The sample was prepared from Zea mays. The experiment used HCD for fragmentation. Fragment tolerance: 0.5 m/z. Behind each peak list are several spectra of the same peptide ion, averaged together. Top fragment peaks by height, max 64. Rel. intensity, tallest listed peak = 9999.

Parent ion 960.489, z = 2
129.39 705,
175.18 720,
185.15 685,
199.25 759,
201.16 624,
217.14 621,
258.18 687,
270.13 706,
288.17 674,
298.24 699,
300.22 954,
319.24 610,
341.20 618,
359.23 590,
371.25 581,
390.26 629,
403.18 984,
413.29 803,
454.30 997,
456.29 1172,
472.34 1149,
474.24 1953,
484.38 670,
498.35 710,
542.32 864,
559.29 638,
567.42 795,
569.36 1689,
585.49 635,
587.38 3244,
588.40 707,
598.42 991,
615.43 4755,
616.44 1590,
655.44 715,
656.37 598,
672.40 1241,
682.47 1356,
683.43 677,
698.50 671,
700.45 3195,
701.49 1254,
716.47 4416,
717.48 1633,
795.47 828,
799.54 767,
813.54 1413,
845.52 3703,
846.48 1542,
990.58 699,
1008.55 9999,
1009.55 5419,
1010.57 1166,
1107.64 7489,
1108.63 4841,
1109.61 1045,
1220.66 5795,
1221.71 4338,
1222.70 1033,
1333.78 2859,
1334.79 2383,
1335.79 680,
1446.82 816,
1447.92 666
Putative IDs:
1. DTADALLLVYETPQASGR (prob. 99%)
Modifications: none
Chemical formula: C83H134N22O30
Backbone bonds with an ion: 14 of 17
Order taken from the database: D1-T2, P13-Q14, S16-G17
Fragment annotation: 175.18 -> y1; 199.25 -> b2-H2O; 217.14 -> b2; 270.13 -> b3-H2O; 288.17 -> b3; 319.24 -> y3; 390.26 -> y4; 403.18 -> b4; 456.29 -> b5-H2O; 474.24 -> b5; 559.29 -> a6; 569.36 -> b6-H2O; 587.38 -> b6; 588.40 -> b6 M+1; 598.42 -> y6-NH3; 615.43 -> y6; 616.44 -> y6 M+1; 672.40 -> a7; 682.47 -> b7-H2O; 698.50 -> y7-H2O; 700.45 -> b7; 701.49 -> b7 M+1; 716.47 -> y7; 717.48 -> y7 M+1; 795.47 -> b8-H2O; 813.54 -> b8; 845.52 -> y8; 846.48 -> y8 M+1; 990.58 -> y9-H2O; 1008.55 -> y9; 1009.55 -> y9 M+1; 1107.64 -> y10; 1108.63 -> y10 M+1; 1220.66 -> y11; 1221.71 -> y11 M+1; 1333.78 -> y12; 1334.79 -> y12 M+1; 1446.82 -> y13; 1447.92 -> y13 M+1